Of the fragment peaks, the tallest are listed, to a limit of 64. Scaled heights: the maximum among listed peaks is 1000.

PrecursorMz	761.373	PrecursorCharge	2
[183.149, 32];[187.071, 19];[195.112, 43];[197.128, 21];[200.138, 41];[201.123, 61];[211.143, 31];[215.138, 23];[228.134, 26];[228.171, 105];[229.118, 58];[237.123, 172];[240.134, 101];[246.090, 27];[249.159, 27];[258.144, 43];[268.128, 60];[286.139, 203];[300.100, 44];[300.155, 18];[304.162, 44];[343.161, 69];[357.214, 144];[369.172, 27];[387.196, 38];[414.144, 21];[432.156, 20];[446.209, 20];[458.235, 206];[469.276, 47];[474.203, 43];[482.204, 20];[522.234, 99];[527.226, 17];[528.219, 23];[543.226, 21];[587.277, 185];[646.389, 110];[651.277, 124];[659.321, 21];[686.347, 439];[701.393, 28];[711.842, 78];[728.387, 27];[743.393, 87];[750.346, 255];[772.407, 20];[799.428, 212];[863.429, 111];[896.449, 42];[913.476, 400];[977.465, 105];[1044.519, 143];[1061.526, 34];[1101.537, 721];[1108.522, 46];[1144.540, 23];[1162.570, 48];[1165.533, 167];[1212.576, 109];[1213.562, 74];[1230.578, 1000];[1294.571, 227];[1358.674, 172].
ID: VKEGMNIVEAM[+15.9949]ER
Match probability: 0.99
Formula: C62H108N18O22S2; Monoisotopic mass: 1520.7327 Da; Bonds covered: 10 of 12; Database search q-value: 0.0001; Precursor neutral mass: 1520.731 Da; Order taken from the database: A10-M11, E12-R13
Peak labels: b2-17 = 211.143, b2 = 228.171, internal VEA = 300.155, y2 = 304.162, b3 = 357.214, y3-64 = 387.196, internal EGMN = 432.156, internal KEGM = 446.209, y4-64 = 458.235, y4 = 522.234, y5-64 = 587.277, y5 = 651.277, b6 = 659.321, y6-64 = 686.347, y12^2+ = 711.842, y6 = 750.346, b7 = 772.407, y7-64 = 799.428, y7 = 863.429, y8-64 = 913.476, y8 = 977.465, y9-64 = 1044.519, y10-64 = 1101.537, y9 = 1108.522, y10 = 1165.533, y11-64 = 1230.578, y11 = 1294.571, y12-64 = 1358.674

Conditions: organism=Homo sapiens. Conditions of this sample: strain: SupT1; material: Flag immunoprecipitate from cell lysate. Protease: trypsin. Data acquired on Q Exactive. The software merged each recognised isotope cluster into one peak at charge 1.